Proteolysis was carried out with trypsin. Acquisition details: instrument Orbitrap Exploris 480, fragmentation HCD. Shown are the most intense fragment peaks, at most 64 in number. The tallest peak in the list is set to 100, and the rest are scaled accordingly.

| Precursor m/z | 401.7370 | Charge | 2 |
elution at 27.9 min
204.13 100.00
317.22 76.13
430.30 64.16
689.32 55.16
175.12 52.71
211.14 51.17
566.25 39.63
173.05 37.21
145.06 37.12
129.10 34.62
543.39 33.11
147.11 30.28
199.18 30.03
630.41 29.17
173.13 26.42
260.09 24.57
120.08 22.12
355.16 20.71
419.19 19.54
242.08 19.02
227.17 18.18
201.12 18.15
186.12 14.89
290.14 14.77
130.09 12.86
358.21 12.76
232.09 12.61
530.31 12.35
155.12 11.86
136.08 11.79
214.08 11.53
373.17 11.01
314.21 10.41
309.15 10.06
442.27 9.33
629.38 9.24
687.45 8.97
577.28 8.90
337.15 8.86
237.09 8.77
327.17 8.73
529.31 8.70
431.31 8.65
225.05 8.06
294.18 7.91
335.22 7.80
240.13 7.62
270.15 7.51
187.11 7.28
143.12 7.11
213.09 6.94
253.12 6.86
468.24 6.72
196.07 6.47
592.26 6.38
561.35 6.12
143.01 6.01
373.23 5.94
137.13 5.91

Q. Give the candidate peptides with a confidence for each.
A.
1. DGSLIIGK (confidence 99%)

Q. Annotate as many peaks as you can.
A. y1-H2O (129.10), y1-NH3 (130.09), a2 (145.06), y1 (147.11), b2 (173.05), int. SL-CO (173.13), y2-H2O (186.12), y2-NH3 (187.11), int. LI-CO (199.18), int. SL (201.12), y2 (204.13), int. LI (227.17), a3 (232.09), b3-H2O (242.08), b3 (260.09), int. SLI (314.21), y3 (317.22), y7-H2O 2+ (335.22), b4-H2O (355.16), b4 (373.17), y4 (430.30), b5-H2O (468.24), y5 (543.39), y6 (630.41)

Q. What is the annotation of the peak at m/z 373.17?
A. You are looking at b4 at m/z 373.17, which corresponds to the first 4 residues (DGSL), charge 1+.